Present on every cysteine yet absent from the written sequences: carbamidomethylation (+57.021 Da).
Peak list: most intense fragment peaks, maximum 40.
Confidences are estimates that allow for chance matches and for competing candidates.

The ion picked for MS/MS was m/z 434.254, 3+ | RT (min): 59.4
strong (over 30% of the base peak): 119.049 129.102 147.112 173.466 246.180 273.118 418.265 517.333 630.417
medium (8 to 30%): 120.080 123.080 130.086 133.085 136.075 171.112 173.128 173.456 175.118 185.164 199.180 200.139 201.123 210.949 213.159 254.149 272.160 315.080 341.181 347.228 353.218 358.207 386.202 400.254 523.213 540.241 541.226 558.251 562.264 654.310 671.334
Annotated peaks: y(1)-H2O = 129.102; y(1)-NH3 = 130.086; y(1) = 147.112; int(IG) = 171.112; int(IV-CO) = 185.164; y(4)-NH3(2+) = 201.123; int(IV) = 213.159; y(2) = 246.180; int(VAT-H2O) = 254.149; int(VAT) = 272.160; b(3) = 273.118; y(3) = 347.228; a(4) = 358.207; b(4) = 386.202; y(4)-H2O = 400.254; y(4) = 418.265; y(5) = 517.333; b(6)-H2O = 540.241; b(6)-NH3 = 541.226; b(6) = 558.251; y(6) = 630.417; b(7)-NH3 = 654.310; b(7) = 671.334
Top candidate: TGNIGDIIVATVK
Confidence in the match: 0.99
Also possible: n/a
Formula: C57H101N15O19 | Intensity explained: 67% | Bond coverage: 9 of 12 | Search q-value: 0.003 | Residues the ladder does not order: T1-N3, G5-D6

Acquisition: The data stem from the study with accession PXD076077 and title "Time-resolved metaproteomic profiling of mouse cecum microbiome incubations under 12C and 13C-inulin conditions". The protease here was trypsin. Acquisition details: instrument Orbitrap Fusion, fragmentation HCD.